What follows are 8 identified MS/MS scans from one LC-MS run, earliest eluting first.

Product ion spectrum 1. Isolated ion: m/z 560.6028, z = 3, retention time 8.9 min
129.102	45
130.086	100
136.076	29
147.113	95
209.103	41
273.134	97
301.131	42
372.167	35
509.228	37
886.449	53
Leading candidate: HYAHVDAPGHADYVK
Estimated probability: 0.90
Alternatives: nothing close
Explained intensity: 100%
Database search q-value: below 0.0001
Source protein: Elongation factor Tu (tuf, A0ACD4B3X4)
Annotated peaks:
y1-H2O 129.102
y1-NH3 130.086
immonium Y 136.076
y1 147.113
AH internal 209.103
a2 273.134
b2 301.131
b3 372.167
b4 509.228
y8 886.449

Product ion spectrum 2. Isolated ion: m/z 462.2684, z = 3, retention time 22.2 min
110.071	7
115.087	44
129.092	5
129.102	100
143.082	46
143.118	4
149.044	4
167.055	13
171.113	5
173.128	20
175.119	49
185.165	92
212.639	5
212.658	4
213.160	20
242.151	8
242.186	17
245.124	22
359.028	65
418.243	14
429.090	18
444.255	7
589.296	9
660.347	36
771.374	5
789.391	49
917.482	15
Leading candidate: IVAALKEASGNGVR
Estimated probability: 0.90
Alternatives: nothing close
Explained intensity: 58%
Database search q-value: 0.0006
Annotated peaks:
AA-CO internal 115.087
AA internal 143.082
VA-CO internal 143.118
VA internal 171.113
y1 175.119
a2 185.165
b2 213.160
VAA internal 242.151
LK internal 242.186
y6 589.296
y7 660.347
y8-H2O 771.374
y8 789.391
y9 917.482

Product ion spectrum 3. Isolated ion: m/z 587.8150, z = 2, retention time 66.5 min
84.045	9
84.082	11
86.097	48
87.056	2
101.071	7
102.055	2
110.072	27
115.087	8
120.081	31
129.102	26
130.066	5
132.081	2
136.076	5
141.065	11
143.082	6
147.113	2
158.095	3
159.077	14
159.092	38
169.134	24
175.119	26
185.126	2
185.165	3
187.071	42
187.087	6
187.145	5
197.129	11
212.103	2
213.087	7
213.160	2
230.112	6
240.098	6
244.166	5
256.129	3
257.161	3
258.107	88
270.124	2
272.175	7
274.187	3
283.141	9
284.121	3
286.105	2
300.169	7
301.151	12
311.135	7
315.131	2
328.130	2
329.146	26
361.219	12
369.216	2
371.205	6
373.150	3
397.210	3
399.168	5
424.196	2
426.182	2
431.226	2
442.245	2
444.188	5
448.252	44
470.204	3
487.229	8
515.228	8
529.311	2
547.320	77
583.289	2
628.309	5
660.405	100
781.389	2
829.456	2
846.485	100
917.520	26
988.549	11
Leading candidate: ADAAWLVSSVR
Estimated probability: 0.99
Alternatives: nothing close
Explained intensity: 75%
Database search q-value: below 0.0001
Annotated peaks:
immonium L/I 86.097
AA-CO internal 115.087
AA internal 143.082
y1-NH3 158.095
a2 159.077
immonium W 159.092
y1 175.119
LV-CO internal 185.165
b2 187.071
LV internal 213.160
a3 230.112
b3-H2O 240.098
y2-NH3 257.161
b3 258.107
WL-CO internal 272.175
y2 274.187
WL internal 300.169
a4 301.151
b4-H2O 311.135
b4 329.146
y3 361.219
y4-NH3 431.226
AAWL internal 442.245
DAAW internal 444.188
y4 448.252
a5 487.229
b5 515.228
y5-H2O 529.311
y5 547.320
b6 628.309
y6 660.405
y7-NH3 829.456
y7 846.485
y8 917.520
y9 988.549

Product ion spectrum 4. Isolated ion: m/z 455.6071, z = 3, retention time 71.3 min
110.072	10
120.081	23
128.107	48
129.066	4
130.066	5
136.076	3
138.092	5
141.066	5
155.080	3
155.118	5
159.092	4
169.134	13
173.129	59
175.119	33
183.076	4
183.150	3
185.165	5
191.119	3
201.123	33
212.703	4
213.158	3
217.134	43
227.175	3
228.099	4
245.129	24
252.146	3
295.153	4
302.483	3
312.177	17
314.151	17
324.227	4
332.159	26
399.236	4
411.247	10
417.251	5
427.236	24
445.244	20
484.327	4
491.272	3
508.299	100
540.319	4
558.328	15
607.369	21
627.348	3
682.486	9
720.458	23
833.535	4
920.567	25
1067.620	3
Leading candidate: VTPFSIIVPVHR
Estimated probability: 0.99
Alternatives: nothing close
Explained intensity: 79%
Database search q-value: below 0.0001
Annotated peaks:
immonium H 110.072
immonium F 120.081
a2 173.129
y1 175.119
IV-CO internal 185.165
b2 201.123
IV internal 213.158
PF-CO internal 217.134
II internal 227.175
PF internal 245.129
y2-NH3 295.153
y2 312.177
PFS-H2O internal 314.151
PFS internal 332.159
y3 411.247
a4 417.251
b4-H2O 427.236
b4 445.244
y4-NH3 491.272
y4 508.299
PFSII internal 558.328
y5 607.369
b6-H2O 627.348
y6 720.458
y7 833.535
y8 920.567

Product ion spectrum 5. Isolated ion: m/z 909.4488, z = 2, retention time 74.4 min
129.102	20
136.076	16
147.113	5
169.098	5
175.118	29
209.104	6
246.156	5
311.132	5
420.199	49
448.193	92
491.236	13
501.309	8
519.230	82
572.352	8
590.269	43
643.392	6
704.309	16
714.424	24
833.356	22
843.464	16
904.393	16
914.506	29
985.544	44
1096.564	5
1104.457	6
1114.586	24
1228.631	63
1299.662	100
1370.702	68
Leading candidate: [Gln->pyro-Glu]-QAQHAANEAAEAAAAALAR
Estimated probability: 0.99
Alternatives: nothing close
Explained intensity: 94%
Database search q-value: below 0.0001
Source protein: Serine--tRNA ligase (serS, A0A4Y4B7L3)
Annotated peaks:
y1 175.118
HA internal 209.104
y2 246.156
b3 311.132
a4 420.199
b4 448.193
a5 491.236
y5 501.309
b5 519.230
y6 572.352
b6 590.269
y7 643.392
b7 704.309
y8 714.424
b8 833.356
y9 843.464
b9 904.393
y10 914.506
y11 985.544
y12-H2O 1096.564
b11 1104.457
y12 1114.586
y13 1228.631
y14 1299.662
y15 1370.702

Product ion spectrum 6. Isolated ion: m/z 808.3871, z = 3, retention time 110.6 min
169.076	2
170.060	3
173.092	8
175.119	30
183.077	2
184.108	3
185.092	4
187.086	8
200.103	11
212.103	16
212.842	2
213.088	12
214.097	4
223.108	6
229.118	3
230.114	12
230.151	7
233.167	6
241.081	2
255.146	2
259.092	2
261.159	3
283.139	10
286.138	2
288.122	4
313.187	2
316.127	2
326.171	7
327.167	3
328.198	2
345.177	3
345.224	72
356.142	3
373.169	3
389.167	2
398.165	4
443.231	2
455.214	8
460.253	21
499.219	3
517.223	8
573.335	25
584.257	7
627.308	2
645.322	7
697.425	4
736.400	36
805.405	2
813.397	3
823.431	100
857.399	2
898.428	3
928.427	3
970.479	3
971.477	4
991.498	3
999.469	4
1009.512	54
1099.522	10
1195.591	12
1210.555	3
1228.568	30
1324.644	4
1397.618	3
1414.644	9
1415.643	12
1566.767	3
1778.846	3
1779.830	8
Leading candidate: GATADTKPDIEEWWSYLDGLR
Estimated probability: 0.99
Alternatives: nothing close
Explained intensity: 86%
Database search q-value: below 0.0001
Annotated peaks:
AT internal 173.092
y1 175.119
PD-CO internal 185.092
b3-H2O 212.103
PD internal 213.088
DI internal 229.118
b3 230.114
TK internal 230.151
EE-H2O internal 241.081
EE internal 259.092
b4-H2O 283.139
LDG internal 286.138
EW internal 316.127
PDI internal 326.171
DTK-H2O internal 327.167
y3-NH3 328.198
DTK internal 345.177
y3 345.224
WW internal 373.169
TADT internal 389.167
b5-H2O 398.165
y4-NH3 443.231
PDIE internal 455.214
y4 460.253
b6-H2O 499.219
b6 517.223
y5 573.335
PDIEE internal 584.257
b7-H2O 627.308
b7 645.322
y6 736.400
y7 823.431
b9 857.399
b10 970.479
y8-H2O 991.498
y8 1009.512
b11 1099.522
y9 1195.591
b12-H2O 1210.555
b12 1228.568
y10 1324.644
b13-NH3 1397.618
b13 1414.644
b13 isotope 1415.643
y12 1566.767
y14 1778.846

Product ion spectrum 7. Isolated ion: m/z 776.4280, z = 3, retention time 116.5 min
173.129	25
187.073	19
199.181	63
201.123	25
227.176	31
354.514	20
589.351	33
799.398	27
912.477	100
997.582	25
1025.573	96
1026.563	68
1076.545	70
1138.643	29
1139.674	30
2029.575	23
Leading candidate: VREELDGLILLSDDAVTVLEK
Estimated probability: 0.90
Alternatives: nothing close
Explained intensity: 86%
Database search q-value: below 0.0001
Annotated peaks:
LS-CO internal 173.129
DA internal 187.073
LI-CO internal 199.181
LS internal 201.123
LI internal 227.176
y5 589.351
b7 799.398
b8 912.477
b9 1025.573
b19^2+ 1026.563
y10 1076.545
b10 1138.643

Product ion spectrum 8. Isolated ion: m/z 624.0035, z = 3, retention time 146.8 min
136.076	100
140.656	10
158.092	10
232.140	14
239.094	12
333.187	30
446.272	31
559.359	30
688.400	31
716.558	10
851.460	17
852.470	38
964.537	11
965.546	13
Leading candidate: ADLYSTGVVLYELLTGR
Estimated probability: 0.90
Alternatives: nothing close
Explained intensity: 80%
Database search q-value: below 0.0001
Annotated peaks:
immonium Y 136.076
y1-NH3 158.092
y2 232.140
y3 333.187
y4 446.272
y5 559.359
y6 688.400
y7 851.460
y8 964.537
y8 isotope 965.546

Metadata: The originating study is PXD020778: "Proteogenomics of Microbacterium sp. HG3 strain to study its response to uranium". Organism(s): Microbacterium sp. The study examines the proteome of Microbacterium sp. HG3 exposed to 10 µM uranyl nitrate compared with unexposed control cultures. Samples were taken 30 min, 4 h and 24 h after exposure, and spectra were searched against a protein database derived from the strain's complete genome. Proteins were separated by SDS-PAGE, gel bands were excised and digested with trypsin, and peptides were analysed by nanoLC-MS/MS with a 180-min gradient on a Q Exactive HF. Sample conditions: strain: HG3. The peptides result from digestion with trypsin. The instrument used was Q Exactive HF.